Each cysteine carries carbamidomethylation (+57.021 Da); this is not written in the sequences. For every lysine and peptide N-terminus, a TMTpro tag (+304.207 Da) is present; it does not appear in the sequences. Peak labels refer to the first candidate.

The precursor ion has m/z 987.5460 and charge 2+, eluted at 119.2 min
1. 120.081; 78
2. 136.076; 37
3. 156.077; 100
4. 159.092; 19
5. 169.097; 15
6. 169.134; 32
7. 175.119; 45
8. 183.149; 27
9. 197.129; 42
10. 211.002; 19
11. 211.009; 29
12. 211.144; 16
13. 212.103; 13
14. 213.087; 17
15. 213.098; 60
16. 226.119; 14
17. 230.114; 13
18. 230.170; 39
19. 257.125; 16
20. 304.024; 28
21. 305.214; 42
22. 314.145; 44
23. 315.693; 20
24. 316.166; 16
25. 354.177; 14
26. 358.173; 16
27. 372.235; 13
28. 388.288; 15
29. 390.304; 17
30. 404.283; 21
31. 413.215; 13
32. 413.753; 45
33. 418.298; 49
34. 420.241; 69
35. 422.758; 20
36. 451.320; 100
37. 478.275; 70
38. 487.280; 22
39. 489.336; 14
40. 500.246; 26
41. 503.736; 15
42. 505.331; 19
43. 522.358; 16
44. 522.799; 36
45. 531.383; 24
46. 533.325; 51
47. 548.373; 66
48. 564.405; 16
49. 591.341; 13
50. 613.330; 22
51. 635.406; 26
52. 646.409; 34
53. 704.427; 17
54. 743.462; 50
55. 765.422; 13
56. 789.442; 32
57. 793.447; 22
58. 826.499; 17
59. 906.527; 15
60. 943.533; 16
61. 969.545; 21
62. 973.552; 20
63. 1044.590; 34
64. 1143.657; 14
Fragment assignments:
y1	156.08
immonium F	120.08
b1	420.24
y2	213.10
b2	533.33
b4	743.46
y3	314.15
cleaved tag	305.21
b7	1044.59
b6	973.55
a2	505.33
b5-H2O	826.50
b8	1143.66
y4	413.22
Top candidate: DLPITEAVFSALVTGH
Probability correct: 99%
Mass error: -1.0 ppm
Bonds covered: 10 of 15
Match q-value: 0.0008
Protein match: Leucine-rich PPR motif-containing protein, mitochondrial (Lrpprc, Q5SGE0)
Location: 226-241
Organism: Rattus norvegicus
Specificity: one end was not made by the enzyme
Order taken from the database: P3-I4, T5-E6, F9-L12

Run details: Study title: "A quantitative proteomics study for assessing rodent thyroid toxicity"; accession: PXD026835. The sample derives from Rattus norvegicus. Tissue lysed in RIPA buffer with inhibitors; SP3 digestion with trypsin; TMTpro 16-plex labelling; two fractions; nano-LC (UltiMate 3000, NanoMate ESI) on Q Exactive HF, top-15 data-dependent acquisition. Sample details: strain: Wistar (RjHan:WI), male; material: liver; fraction: 1. Digestion of the proteins employed trypsin. Spectra were acquired by HCD fragmentation; the instrument was Q Exactive HF.